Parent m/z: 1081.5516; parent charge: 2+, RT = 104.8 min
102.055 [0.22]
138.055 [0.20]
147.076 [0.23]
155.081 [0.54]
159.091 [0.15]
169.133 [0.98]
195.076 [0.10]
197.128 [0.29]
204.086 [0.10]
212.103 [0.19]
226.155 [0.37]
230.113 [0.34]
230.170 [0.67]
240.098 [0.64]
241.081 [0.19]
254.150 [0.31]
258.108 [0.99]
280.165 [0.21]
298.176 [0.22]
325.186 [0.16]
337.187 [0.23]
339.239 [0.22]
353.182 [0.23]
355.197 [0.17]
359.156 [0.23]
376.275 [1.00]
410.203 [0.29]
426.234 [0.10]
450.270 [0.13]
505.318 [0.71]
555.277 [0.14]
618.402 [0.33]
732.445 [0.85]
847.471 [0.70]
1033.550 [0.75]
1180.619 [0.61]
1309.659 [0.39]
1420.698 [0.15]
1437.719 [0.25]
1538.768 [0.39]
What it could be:
* EQIGPVTQEFWDNLEK[+229.1629] | high, 90%
* EQLGPVTQEFWDNLEK[+229.1629] | very low, 10%
Mass error: -0.4 ppm | Matched intensity: 87% | Bond coverage: 11 of 15 | Observed mass: 2161.089 Da | Stretches of unproven order: E1-Q2, I3-V6
Peak annotations under the best match:
376.275,y1
505.318,y2
618.402,y3
732.445,y4
847.471,y5
1033.550,y6
1180.619,y7
1309.659,y8
1437.719,y9
1538.768,y10
258.108,b2
1420.698,y9-NH3
240.098,b2-H2O
241.081,b2-NH3
353.182,b3-H2O
410.203,b4-H2O
102.055,a1
230.113,a2
155.081,GP internal
169.133,PV-CO internal
197.128,PV internal
254.150,GPV internal
280.165,PVT-H2O internal
298.176,PVT internal
355.197,GPVT internal
359.156,TQE internal
426.234,PVTQ internal
555.277,PVTQE internal
159.091,W immonium
230.170,tag ion

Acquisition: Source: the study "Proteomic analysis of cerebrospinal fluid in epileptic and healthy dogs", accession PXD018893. Species sampled: Canis lupus familiaris. Cerebrospinal fluid proteomes of healthy dogs, dogs with idiopathic epilepsy with or without antiepileptic medication, and dogs with seizures due to structural brain abnormalities were compared. Individual samples were TMT-labelled and multiplexed with a pooled internal standard. Sample details: material: cerebrospinal fluid. Proteolysis was carried out with trypsin. Recorded on Q Exactive Plus.